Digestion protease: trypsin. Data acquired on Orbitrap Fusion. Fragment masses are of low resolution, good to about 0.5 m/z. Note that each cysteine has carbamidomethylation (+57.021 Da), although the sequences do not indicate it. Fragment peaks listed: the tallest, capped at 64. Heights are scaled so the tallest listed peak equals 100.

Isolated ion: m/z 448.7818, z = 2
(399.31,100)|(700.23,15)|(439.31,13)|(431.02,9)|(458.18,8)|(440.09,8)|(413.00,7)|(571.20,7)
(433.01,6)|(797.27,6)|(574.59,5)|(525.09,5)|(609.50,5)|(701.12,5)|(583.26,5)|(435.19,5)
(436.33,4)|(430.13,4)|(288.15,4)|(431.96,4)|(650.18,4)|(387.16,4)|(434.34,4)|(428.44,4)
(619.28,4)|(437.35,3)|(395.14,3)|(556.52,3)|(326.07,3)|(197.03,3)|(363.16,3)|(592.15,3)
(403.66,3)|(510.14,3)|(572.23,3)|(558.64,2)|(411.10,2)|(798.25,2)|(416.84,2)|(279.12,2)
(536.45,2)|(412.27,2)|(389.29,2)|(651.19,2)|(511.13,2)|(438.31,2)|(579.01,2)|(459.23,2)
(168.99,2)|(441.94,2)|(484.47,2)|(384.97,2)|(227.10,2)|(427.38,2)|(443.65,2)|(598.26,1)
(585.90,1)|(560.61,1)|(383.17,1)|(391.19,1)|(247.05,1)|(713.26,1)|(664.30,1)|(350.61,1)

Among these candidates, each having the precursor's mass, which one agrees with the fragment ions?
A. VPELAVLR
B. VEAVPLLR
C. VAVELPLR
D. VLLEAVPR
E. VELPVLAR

Final answer: A, VPELAVLR.

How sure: very strong
Matched peaks: 288.15 y2 +LR | 387.16 y3 +V | 458.18 y4 +A | 571.20 y5 +L | 700.23 y6 +E | 797.27 y7 +P | 399.31 y7++ | 197.03 b2 +VP | 326.07 b3 +E | 439.31 b4 +L | 510.14 b5 +A | 459.23 y4 M+1 | 572.23 y5 M+1 | 701.12 y6 M+1 | 798.25 y7 M+1